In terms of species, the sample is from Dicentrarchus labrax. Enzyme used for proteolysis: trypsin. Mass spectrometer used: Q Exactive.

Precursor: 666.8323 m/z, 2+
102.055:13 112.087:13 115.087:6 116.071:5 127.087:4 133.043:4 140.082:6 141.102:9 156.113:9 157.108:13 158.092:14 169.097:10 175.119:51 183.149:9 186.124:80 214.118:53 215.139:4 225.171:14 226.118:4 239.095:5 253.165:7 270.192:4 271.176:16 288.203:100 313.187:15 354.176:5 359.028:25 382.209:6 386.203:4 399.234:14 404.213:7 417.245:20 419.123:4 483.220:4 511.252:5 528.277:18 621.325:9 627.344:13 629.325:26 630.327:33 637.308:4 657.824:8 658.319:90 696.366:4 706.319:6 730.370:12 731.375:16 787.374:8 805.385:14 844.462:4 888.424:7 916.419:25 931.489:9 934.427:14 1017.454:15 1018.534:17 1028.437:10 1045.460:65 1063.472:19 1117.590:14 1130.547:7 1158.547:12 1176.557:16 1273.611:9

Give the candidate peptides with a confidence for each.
{"RLEEVC[+57.0215]EELR": "very high"}

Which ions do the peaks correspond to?
y1 +R = 175.119, y2 +L = 288.203, y3 +E = 417.245, y5 +C[+57.0215]E = 706.319, y6 +V = 805.385, y7 +E = 934.427, y8 +E = 1063.472, y9 +L = 1176.557, b2 +RL = 270.192, b3 +E = 399.234, b4 +E = 528.277, b5 +V = 627.344, b6 +C[+57.0215] = 787.374, b7 +E = 916.419, b8 +E = 1045.460, b9 +L = 1158.547, y1-H2O = 157.108, y1-NH3 = 158.092, y2-NH3 = 271.176, b2-NH3 = 253.165, b3-NH3 = 382.209, b4-NH3 = 511.252, b8-NH3 = 1028.437, a7 = 888.424, a9 = 1130.547, p-H2O²⁺ = 657.824, p-NH3²⁺ = 658.319, int. C[+57.0215]EE = 419.123, Imm-E = 102.055, Imm-R-NH3 = 112.087, Imm-C(cam) = 133.043

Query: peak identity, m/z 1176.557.
What appears at m/z 1176.557 is y9, namely the last 9 residues (LEEVCEELR), charge 1+.

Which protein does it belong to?
Ribosome binding protein 1a (A0A8C4DB07), residues 597 to 606 (not unique: other genes encoding it, 1).